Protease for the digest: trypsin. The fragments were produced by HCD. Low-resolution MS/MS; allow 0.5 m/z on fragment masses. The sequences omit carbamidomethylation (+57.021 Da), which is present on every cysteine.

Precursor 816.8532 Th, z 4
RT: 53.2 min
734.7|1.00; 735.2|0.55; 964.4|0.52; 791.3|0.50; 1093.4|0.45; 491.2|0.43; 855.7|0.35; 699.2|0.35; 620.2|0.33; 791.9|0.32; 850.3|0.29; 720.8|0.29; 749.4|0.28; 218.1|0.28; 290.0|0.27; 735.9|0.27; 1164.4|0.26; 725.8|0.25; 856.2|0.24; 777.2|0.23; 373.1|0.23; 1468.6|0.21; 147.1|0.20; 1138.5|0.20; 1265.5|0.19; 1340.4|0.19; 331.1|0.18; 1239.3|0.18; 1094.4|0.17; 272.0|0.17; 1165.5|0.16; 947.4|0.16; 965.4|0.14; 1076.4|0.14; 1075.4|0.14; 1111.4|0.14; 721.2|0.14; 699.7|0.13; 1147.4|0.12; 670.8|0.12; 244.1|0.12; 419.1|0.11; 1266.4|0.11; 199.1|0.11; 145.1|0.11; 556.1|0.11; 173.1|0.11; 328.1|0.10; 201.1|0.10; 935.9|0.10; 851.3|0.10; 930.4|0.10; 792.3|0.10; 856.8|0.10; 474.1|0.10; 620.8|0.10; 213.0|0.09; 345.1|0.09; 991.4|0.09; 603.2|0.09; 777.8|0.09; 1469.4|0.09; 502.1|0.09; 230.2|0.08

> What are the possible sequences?
TKCDRWSGFSDGAIECETAENTEECIAK - confident, 99%

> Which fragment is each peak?
y1+ 147.1, y2+ 218.1, y4+ 491.2, y5+ 620.2, y6+ 749.4, y7+ 850.3, y8+ 964.4, y9+ 1093.4, y10+ 1164.4, y11+ 1265.5, y13++ 777.8, b2+ 230.2, b8+ 991.4, b9+ 1138.5, b11+ 1340.4, b11++ 670.8, b12++ 699.2, b13+ 1468.6, b13++ 734.7, b14++ 791.3, b15++ 855.7, b16++ 935.9, y2-NH3+ 201.1, y5-NH3+ 603.2, y9-H2O+ 1075.4, y9-NH3+ 1076.4, y10-NH3+ 1147.4, b2-NH3+ 213.0, b3-NH3+ 373.1, b5++ or y3+ 331.1, y7+ isotope 851.3, y8+ isotope 965.4, y9+ isotope 1094.4, y10+ isotope 1165.5, y11+ isotope 1266.4, b13+ isotope 1469.4

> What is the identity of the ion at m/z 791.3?
m/z 791.3, ion b14++, the first 14 residues (TKCDRWSGFSDGAI), charge 2+.

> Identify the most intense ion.
That peak, m/z 734.7, is b13++: the first 13 residues (TKCDRWSGFSDGA), charge 2+.